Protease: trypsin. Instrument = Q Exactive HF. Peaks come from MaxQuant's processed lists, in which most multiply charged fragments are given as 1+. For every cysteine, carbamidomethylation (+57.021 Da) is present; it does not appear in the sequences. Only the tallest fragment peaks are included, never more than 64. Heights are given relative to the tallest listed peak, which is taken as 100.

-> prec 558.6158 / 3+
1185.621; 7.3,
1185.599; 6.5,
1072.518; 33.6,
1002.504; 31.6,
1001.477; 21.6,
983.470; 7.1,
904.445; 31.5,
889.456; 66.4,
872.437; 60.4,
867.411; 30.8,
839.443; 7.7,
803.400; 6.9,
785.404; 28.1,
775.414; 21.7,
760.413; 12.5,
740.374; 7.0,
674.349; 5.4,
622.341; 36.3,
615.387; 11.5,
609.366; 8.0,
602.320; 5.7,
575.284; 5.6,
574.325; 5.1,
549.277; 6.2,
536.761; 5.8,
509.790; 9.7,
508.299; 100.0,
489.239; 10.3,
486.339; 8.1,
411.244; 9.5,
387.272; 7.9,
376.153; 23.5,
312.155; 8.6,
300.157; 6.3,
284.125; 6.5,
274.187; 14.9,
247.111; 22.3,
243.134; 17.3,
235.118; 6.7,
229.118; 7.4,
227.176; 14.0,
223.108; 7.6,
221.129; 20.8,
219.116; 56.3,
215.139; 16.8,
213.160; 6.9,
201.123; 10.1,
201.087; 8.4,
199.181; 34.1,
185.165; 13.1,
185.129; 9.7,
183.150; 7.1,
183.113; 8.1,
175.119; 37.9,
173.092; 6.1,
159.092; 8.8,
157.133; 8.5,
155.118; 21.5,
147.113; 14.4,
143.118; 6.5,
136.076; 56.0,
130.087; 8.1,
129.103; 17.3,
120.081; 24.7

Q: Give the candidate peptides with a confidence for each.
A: M(+15.99)VELLAESYNPHVR
Confidence: very strong

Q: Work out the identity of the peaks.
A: Imm-Y = 136.08, LA-CO internal = 157.13, AE-CO internal = 173.09, y1 = 175.12, b2-CH4SO = 183.11, LA internal = 185.13, LL-CO internal = 199.18, AE internal = 201.09, VE-CO internal = 201.12, EL-CO internal = 215.14, a2 = 219.12, LL internal = 227.18, VE internal = 229.12, PH internal = 235.12, EL internal = 243.13, b2 = 247.11, y2 = 274.19, b3-CH4SO = 312.16, b3 = 376.15, y3 = 411.24, b4 = 489.24, y4 = 508.30, y9++ = 536.76, a5 = 574.33, b5 = 602.32, y5 = 622.34, y6 = 785.40, y7 = 872.44, y8-H2O = 983.47, y8 = 1001.48, y9 = 1072.52, y10 = 1185.60

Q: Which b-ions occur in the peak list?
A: b2, b3, b4 and b5.

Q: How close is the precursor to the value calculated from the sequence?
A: The m/z calculates to 558.6154, so the error is +0.8 ppm.